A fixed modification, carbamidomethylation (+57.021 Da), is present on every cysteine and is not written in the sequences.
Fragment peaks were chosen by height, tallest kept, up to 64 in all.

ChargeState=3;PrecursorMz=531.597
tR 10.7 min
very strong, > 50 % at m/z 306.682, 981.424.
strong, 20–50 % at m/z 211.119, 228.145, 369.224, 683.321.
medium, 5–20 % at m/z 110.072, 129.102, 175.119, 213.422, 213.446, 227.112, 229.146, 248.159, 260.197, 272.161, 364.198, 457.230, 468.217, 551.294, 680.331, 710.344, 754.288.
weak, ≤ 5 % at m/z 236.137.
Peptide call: ARPPEEGEDSRPPR
Confidence in the match: 0.99
Modifications: none | Cleavages seen: 7 of 13 | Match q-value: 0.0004 | Protein match: Histone-lysine N-methyltransferase 2D (KMT2D, O14686) | Location: 4965-4978
Matched peaks: 306.682 y5²⁺; 981.424 b9; 211.119 b2-NH3; 228.145 b2; 683.321 y12²⁺; 369.224 y3; 175.119 y1; 680.331 b6; 551.294 b5; 457.230 y8²⁺; 364.198 y6²⁺

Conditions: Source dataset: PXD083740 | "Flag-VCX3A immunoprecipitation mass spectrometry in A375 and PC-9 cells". Sample organism: Homo sapiens. The sample: material: nuclear extract; genotype: doxycycline-inducible 3xFlag-VCX3A; extract: anti-Flag immunoprecipitate. Proteolytic enzyme: trypsin. Spectra were acquired by HCD fragmentation; the instrument was Q Exactive HF.